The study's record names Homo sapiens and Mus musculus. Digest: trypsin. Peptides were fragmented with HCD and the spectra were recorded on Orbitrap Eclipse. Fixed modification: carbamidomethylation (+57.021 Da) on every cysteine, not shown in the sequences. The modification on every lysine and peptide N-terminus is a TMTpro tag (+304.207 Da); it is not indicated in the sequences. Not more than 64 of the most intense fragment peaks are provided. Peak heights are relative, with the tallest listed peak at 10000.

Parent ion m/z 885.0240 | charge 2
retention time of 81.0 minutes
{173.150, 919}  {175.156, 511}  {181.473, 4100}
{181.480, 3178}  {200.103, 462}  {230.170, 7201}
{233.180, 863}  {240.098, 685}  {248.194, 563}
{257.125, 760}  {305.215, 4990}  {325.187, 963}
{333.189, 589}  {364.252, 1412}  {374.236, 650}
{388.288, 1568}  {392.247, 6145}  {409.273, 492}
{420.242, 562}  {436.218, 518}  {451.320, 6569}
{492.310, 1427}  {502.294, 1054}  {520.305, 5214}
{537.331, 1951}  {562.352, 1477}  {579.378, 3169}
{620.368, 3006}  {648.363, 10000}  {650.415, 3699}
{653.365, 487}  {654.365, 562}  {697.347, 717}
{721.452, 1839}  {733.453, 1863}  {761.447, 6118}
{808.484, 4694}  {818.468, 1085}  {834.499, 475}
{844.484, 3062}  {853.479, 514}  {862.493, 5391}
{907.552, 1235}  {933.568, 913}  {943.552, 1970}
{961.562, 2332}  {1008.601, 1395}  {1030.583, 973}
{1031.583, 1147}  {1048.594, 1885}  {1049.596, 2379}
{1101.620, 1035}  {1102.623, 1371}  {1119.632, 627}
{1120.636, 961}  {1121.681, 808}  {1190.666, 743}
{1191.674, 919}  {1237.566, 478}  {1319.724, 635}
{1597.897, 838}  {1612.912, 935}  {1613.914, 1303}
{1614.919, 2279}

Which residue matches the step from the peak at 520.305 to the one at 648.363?
The interval measures 128.058 and matches glutamine (Q), residue mass 128.059.

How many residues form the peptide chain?
11 residues in total.

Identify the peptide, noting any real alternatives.
SQQLTVSAAQK (99%)

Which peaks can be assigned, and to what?
y1 (451.320), y2 (579.378), y3 (650.415), y4 (721.452), y5 (808.484), y6 (907.552), y7 (1008.601), y8 (1121.681), b1 (392.247), b2 (520.305), b3 (648.363), b4 (761.447), b5 (862.493), b6 (961.562), b7 (1048.594), b8 (1119.632), b9 (1190.666), y2-NH3 (562.352), b2-H2O (502.294), b5-H2O (844.484), b6-H2O (943.552), b7-H2O (1030.583), b8-H2O (1101.620), a1 (364.252), a2 (492.310), a3 (620.368), a4 (733.453), a5 (834.499), a6 (933.568), int AQ (200.103), int QQ (257.125), tag ion (305.215), b7-H2O isotope (1031.583), b7 isotope (1049.596), b8-H2O isotope (1102.623), b9 isotope (1191.674)

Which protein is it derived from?
Ras/Rap GTPase-activating protein SynGAP (SYNGAP1, Q96PV0, Homo sapiens), residues 1073 to 1083 (shared; other genes: 1).

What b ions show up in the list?
b1, b2, b3, b4, b5, b6, b7, b8 and b9.